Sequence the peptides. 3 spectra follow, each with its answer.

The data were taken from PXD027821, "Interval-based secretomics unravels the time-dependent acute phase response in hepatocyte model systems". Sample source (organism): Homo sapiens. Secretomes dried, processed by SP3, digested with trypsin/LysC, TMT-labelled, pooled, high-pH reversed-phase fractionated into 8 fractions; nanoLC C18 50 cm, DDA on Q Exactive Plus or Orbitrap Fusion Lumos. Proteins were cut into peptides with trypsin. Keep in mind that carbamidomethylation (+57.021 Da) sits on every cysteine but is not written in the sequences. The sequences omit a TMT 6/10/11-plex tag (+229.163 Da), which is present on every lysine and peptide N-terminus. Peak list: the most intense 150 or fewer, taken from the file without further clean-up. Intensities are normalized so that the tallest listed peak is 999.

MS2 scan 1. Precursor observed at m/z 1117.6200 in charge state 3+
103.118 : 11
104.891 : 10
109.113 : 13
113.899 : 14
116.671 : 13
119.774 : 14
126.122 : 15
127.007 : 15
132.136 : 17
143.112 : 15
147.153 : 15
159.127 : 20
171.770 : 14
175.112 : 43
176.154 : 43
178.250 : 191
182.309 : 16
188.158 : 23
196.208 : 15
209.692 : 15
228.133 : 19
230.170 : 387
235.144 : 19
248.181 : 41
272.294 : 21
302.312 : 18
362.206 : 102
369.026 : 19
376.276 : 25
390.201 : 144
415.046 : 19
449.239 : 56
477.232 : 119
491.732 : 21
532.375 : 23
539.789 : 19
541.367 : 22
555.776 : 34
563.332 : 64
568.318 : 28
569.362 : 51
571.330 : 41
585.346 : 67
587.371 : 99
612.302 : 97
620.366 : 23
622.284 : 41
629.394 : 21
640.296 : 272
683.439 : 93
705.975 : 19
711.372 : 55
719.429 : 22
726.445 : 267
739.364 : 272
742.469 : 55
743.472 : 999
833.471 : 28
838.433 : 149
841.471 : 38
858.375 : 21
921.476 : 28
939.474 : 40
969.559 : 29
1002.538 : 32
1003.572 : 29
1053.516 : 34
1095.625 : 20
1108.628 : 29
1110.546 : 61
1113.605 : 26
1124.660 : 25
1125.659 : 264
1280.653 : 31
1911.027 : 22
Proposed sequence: CSYVVTNGLGINVFKDPVADPNKR 99%
Interpreted peaks: reporter at 126.12 | IN internal at 228.13 | intact tag at 230.17 | a1 at 362.21 | b1 at 390.20 | a2 at 449.24 | b2 at 477.23 | y2 at 532.38 | y8^2 at 563.33 | PNK internal at 569.36 | a3 at 612.30 | b3-H2O at 622.28 | y3-NH3 at 629.39 | b3 at 640.30 | a4 at 711.37 | VFKD internal at 719.43 | y4-NH3 at 726.45 | b4 at 739.36 | y4 at 743.47 | b5 at 838.43 | y5-NH3 at 841.47 | b6-H2O at 921.48 | b6 at 939.47 | b7 at 1053.52 | y8-NH3 at 1108.63 | b8 at 1110.55 | b16^2 at 1113.61 | y8 at 1125.66 | b10 at 1280.65

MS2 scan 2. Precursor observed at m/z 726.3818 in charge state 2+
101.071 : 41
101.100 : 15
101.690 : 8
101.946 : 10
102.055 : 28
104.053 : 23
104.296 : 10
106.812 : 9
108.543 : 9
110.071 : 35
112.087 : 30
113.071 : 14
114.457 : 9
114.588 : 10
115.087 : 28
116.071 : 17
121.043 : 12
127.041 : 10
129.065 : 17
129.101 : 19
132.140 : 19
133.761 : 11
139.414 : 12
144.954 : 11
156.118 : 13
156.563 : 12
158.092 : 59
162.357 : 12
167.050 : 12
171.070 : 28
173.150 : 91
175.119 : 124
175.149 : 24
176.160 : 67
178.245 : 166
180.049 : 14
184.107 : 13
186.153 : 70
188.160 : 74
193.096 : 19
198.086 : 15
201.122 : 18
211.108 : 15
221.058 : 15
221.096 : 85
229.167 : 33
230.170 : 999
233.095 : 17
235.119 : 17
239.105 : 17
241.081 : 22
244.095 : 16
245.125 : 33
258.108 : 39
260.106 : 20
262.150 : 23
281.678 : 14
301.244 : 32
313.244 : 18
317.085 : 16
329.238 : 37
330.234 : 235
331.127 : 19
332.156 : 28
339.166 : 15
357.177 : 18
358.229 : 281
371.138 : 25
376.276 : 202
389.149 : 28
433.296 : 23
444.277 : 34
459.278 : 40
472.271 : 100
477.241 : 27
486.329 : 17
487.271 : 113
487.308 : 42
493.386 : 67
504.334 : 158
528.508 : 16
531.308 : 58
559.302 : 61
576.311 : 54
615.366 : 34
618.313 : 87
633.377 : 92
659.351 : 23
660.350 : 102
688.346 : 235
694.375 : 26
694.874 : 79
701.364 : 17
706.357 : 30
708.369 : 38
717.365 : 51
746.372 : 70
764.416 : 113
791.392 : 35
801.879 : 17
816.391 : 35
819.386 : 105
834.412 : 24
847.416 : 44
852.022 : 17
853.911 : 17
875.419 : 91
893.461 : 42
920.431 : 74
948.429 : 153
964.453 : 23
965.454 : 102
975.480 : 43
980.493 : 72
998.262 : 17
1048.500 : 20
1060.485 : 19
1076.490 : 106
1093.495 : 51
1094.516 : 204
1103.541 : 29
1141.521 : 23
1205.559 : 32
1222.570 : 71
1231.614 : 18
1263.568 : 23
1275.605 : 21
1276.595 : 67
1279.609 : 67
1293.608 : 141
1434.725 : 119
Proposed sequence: QNSEMEQK 99%
Interpreted peaks: Q immonium at 101.07 | E immonium at 102.06 | M immonium at 104.05 | intact tag at 230.17 | a1 at 330.23 | NSE internal at 331.13 | b1 at 358.23 | MEQ-H2O internal at 371.14 | y1 at 376.28 | MEQ internal at 389.15 | a2 at 444.28 | b2 at 472.27 | y2-NH3 at 487.31 | y2 at 504.33 | a3 at 531.31 | b3 at 559.30 | y3-H2O at 615.37 | y3 at 633.38 | a4 at 660.35 | b4 at 688.35 | y4 at 764.42 | a5 at 791.39 | b5 at 819.39 | y5 at 893.46 | a6 at 920.43 | b6 at 948.43 | y6 at 980.49 | b7 at 1076.49

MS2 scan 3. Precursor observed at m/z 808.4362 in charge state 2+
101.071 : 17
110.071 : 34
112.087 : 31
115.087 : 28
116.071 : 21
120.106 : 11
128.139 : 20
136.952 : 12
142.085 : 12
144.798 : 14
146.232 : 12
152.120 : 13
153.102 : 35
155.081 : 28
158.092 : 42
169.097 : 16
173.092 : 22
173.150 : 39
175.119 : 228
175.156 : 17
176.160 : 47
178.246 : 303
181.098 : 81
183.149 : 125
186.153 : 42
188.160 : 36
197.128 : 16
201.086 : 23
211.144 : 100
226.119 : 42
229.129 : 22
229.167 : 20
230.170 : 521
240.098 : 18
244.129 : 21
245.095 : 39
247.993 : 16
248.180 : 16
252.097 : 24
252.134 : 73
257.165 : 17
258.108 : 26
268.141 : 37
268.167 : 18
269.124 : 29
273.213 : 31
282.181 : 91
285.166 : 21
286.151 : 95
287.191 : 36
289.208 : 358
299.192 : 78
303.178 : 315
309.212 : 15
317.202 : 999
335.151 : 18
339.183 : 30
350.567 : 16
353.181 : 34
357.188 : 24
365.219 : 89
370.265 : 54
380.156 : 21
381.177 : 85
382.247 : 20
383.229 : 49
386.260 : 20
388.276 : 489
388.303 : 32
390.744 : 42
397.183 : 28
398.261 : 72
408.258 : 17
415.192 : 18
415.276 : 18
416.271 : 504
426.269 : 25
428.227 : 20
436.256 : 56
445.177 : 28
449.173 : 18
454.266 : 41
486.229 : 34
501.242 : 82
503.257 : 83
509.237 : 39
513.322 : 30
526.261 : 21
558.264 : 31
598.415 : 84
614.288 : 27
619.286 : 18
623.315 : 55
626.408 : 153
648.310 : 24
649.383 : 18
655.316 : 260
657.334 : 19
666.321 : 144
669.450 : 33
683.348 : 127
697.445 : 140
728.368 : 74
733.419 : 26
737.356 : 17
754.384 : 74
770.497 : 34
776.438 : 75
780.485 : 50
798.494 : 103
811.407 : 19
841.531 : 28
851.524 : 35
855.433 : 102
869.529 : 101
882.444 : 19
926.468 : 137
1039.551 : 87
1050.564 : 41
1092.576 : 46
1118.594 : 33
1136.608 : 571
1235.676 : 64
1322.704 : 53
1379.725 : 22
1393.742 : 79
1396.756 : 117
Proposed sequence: SVPLATAPM(ox)AEQR 99%
Interpreted peaks: Q immonium at 101.07 | R-NH3 immonium at 112.09 | reporter at 128.14 | AT-H2O internal at 155.08 | y1-NH3 at 158.09 | AP internal at 169.10 | AT internal at 173.09 | y1 at 175.12 | PL-CO internal at 183.15 | VP internal at 197.13 | AE internal at 201.09 | PL internal at 211.14 | ATA-H2O internal at 226.12 | intact tag at 230.17 | EQ-H2O internal at 240.10 | ATA internal at 244.13 | PM(ox) internal at 245.10 | EQ internal at 258.11 | PLA internal at 282.18 | y2-H2O at 285.17 | y2-NH3 at 286.15 | a1 at 289.21 | y2 at 303.18 | b1 at 317.20 | PLAT internal at 383.23 | a2 at 388.28 | b2-H2O at 398.26 | y3-NH3 at 415.19 | b2 at 416.27 | PM(ox)AE internal at 445.18 | PLATA internal at 454.27 | y4-NH3 at 486.23 | y4 at 503.26 | b3 at 513.32 | a4 at 598.42 | b4 at 626.41 | a5 at 669.45 | y6-CH4SO at 683.35 | b5 at 697.45 | y7-CH4SO at 754.38 | a6 at 770.50 | precursor-CH4SO^2 at 776.44 | b6-H2O at 780.49 | b6 at 798.49 | a7 at 841.53 | b7-H2O at 851.52 | y8-CH4SO at 855.43 | b7 at 869.53 | y9-CH4SO at 926.47 | y10-CH4SO at 1039.55 | y11-CH4SO at 1136.61 | y12-CH4SO at 1235.68